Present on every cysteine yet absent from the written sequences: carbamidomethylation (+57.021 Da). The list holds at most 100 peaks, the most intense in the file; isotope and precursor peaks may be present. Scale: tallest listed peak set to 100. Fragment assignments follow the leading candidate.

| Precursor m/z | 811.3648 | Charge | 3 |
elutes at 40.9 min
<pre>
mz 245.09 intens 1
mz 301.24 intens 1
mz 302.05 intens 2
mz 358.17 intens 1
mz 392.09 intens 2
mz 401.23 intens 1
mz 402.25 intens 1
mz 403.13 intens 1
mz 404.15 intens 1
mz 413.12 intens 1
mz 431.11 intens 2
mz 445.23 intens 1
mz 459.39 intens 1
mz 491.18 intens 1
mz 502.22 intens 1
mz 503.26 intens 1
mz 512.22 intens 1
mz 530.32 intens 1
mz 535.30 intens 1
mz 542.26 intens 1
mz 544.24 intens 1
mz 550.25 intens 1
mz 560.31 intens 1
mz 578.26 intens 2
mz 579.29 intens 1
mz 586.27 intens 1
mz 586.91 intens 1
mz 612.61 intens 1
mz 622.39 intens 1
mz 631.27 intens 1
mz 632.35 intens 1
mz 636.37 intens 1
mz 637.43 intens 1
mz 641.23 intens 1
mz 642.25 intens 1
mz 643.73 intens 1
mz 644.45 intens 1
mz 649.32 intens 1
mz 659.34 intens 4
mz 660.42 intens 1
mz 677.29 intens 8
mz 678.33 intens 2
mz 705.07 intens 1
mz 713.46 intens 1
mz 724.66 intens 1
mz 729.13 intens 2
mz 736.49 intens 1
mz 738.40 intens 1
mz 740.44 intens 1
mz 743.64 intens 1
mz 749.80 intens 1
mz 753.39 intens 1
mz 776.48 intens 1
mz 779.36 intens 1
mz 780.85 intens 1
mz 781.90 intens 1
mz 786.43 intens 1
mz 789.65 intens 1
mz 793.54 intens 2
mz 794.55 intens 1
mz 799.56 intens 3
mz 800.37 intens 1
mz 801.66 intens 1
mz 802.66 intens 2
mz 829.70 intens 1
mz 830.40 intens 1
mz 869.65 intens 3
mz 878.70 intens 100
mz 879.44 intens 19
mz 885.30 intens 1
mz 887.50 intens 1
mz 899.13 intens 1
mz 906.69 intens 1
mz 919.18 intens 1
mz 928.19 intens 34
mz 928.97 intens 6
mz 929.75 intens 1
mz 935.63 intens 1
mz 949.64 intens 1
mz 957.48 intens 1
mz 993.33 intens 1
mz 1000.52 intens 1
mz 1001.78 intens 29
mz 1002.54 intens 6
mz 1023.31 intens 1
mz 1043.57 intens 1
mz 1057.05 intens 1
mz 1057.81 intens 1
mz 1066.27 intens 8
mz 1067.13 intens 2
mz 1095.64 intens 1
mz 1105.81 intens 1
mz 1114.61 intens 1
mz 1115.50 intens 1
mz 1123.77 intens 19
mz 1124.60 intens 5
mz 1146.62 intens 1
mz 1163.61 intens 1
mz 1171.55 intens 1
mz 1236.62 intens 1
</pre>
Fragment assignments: y(7) (799.56), y(16)++ (878.70), y(17)++ (928.19), y(18)++ (1001.78), y(20)++ (1123.77), b(5) (578.26), b(6) (677.29), y(16)-H2O++ (869.65), b(6)-H2O (659.34), b(5) isotope (579.29), b(6)-H2O isotope (660.42), b(6) isotope (678.33), y(7) isotope (800.37)
Best match: GEDEFVPSDGLDKDEYTFSPGK (confidence 0.90)
Chemical formula: C107H154N24O41 | Theoretical neutral mass: 2431.0703 Da | Error: +0.9 ppm | Share of listed intensity explained: 66% | Protein match: DNA topoisomerase 2-beta (TOP2B, Q02880) | Residues: 1406-1427 | Protein's organism: Homo sapiens | Neutral mass: 2431.073 Da

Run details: The biological material was derived from Homo sapiens. Recorded for this sample: strain: HEK293 (protein source); material: recombinant deubiquitinated TOP2B protein, gel band; treatment: ERK2 kinase; method: nano C18 LC-MS/MS, LTQ-Orbitrap Velos Pro, CID top-10. The digestion used trypsin. The peptide ions were fragmented by CID. Fragment tolerance: 0.5 m/z.